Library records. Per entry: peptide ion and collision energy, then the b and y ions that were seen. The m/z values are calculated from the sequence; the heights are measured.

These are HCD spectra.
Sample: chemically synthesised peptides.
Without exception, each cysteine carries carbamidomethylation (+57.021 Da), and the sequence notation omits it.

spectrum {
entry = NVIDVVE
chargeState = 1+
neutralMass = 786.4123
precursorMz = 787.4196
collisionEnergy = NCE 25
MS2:
541.298: 100.0 = b(5)
640.366: 66.0 = b(6)
442.230: 40.0 = b(4)
327.203: 14.0 = b(3)
214.119: 13.0 = b(2)
574.308: 10.0 = y(5)
461.224: 9.0 = y(4)
247.129: 3.0 = y(2)
346.197: 1.0 = y(3)
}

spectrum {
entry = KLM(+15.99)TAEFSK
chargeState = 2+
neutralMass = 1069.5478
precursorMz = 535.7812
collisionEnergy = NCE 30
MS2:
234.145: 100.0 = y(2)
147.113: 89.2 = y(1)
829.376: 89.2 = y(7)
942.460: 83.8 = y(8)
381.213: 75.7 = y(3)
690.349: 48.6 = b(6)
682.341: 45.9 = y(6)
837.417: 45.9 = b(7)
924.450: 32.4 = b(8)
242.186: 29.7 = b(2)
510.256: 18.9 = y(4)
581.293: 18.9 = y(5)
389.222: 13.5 = b(3)
462.728: 10.8 = b(8)^2
471.734: 10.8 = y(8)^2
561.307: 10.8 = b(5)
415.192: 8.1 = y(7)^2
490.269: 8.1 = b(4)
}

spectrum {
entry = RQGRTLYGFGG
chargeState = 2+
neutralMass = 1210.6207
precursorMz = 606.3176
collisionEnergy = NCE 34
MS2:
1055.527: 100.0 = y(10)
133.061: 91.5 = y(2)
280.129: 76.6 = y(3)
466.757: 55.3 = b(8)^2
927.468: 55.3 = y(9)
568.802: 46.8 = b(10)^2
540.291: 36.2 = b(9)^2
337.151: 29.8 = y(4)
438.246: 29.8 = b(7)^2
356.714: 27.7 = b(6)^2
300.172: 25.5 = b(5)^2
500.214: 25.5 = y(5)
285.167: 14.9 = b(2)
870.447: 14.9 = y(8)
342.188: 10.6 = b(3)
498.290: 10.6 = b(4)
613.298: 8.5 = y(6)
714.346: 6.4 = y(7)
464.238: 4.3 = y(9)^2
}

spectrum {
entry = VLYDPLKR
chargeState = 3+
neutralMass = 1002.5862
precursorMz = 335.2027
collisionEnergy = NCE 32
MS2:
513.351: 100.0 = y(4)
257.179: 33.0 = y(4)^2
175.119: 19.0 = y(1)
416.298: 16.0 = y(3)
628.378: 16.0 = y(5)
791.441: 10.0 = y(6)
303.214: 9.0 = y(2)
213.160: 3.0 = b(2)
396.224: 3.0 = y(6)^2
314.692: 2.0 = y(5)^2
}

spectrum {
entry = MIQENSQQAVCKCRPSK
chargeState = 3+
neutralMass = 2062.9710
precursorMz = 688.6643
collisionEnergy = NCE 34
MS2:
910.431: 100.0 = y(15)^2
846.401: 82.8 = y(14)^2
935.455: 63.4 = y(7)
781.880: 62.4 = y(13)^2
1105.561: 36.5 = y(9)
724.858: 32.3 = y(12)^2
1034.523: 31.2 = y(8)
647.329: 25.8 = y(5)
245.132: 23.7 = b(2)
775.424: 19.4 = y(6)
1233.619: 19.4 = y(10)
331.198: 17.2 = y(3)
966.973: 17.2 = y(16)^2
373.190: 12.9 = b(3)
617.313: 10.8 = y(10)^2
553.284: 9.7 = y(9)^2
681.342: 8.6 = y(11)^2
487.299: 7.5 = y(4)
1361.678: 7.5 = y(11)
1448.710: 7.5 = y(12)
468.231: 6.5 = y(7)^2
517.765: 6.5 = y(8)^2
234.145: 3.2 = y(2)
147.113: 2.1 = y(1)
}

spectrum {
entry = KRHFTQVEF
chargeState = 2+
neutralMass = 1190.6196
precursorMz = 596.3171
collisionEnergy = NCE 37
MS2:
399.722: 100.0 = b(6)^2
798.437: 97.0 = b(6)
166.086: 64.0 = y(1)
449.256: 44.0 = b(7)^2
335.693: 28.0 = b(5)^2
897.505: 27.0 = b(7)
670.378: 25.0 = b(5)
513.778: 23.0 = b(8)^2
569.331: 22.0 = b(4)
1026.548: 21.0 = b(8)
285.203: 16.0 = b(2)
422.262: 16.0 = b(3)
295.129: 7.0 = y(2)
1063.532: 7.0 = y(8)
285.169: 6.0 = b(4)^2
}